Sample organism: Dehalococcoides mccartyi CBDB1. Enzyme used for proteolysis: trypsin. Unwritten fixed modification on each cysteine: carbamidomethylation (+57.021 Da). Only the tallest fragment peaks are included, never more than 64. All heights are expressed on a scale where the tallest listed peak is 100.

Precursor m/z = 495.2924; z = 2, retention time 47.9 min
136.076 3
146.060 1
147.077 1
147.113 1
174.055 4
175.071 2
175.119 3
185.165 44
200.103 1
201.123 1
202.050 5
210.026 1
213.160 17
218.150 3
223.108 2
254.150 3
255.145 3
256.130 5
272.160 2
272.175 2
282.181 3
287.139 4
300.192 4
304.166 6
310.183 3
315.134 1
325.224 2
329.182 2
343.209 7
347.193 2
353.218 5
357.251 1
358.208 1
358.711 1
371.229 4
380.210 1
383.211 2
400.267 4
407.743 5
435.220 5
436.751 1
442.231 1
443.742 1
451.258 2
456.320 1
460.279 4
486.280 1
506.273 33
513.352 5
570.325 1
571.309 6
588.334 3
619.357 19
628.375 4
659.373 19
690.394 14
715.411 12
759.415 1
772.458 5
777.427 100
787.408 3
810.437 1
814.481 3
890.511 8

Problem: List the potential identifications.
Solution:
  VLSAIYAPR	99%

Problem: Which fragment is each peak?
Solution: 136.08 is immonium Y, 175.12 is y1, 185.17 is a2, 201.12 is internal-LS, 213.16 is b2, 254.15 is internal-LSA-18, 255.15 is y2-17, 272.16 is internal-LSA, 272.18 is y2, 282.18 is b3-18, 300.19 is b3, 310.18 is y5(2+), 343.21 is y3, 353.22 is b4-18, 371.23 is b4, 380.21 is y7-18(2+), 436.75 is y8-18(2+), 506.27 is y4, 619.36 is y5, 690.39 is y6, 759.42 is y7-18, 777.43 is y7, 890.51 is y8

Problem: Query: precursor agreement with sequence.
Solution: Theory gives m/z 495.2926; the error is then -0.3 ppm.

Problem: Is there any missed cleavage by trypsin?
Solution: No.

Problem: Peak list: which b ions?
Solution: b2, b3 and b4.

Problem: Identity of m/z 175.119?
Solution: The peak at m/z 175.119 is assigned to y1, which represents the last residue (R), charge 1+.